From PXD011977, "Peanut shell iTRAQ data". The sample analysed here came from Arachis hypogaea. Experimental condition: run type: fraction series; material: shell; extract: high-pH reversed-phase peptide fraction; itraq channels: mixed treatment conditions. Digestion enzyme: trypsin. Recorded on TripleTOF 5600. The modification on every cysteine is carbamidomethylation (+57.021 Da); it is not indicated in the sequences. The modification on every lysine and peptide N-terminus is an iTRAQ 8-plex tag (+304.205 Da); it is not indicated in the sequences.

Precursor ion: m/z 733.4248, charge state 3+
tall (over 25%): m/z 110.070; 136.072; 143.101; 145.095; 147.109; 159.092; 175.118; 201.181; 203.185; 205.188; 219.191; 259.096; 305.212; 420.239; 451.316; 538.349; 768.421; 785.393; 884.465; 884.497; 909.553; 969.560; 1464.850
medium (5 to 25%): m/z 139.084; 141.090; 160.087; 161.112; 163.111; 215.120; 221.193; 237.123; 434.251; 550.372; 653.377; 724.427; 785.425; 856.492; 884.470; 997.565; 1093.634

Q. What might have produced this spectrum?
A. DKGPVWDEIVK
Match probability: 99%

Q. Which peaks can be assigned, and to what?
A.
- 451.316: y1
- 420.239: b1
- 305.212: intact tag
- 768.421: b8++
- 159.092: immonium W
- 909.553: b3
- 1093.634: y6

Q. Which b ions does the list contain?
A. b1, b3 and b8.

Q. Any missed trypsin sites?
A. Missed sites: 1, after K2.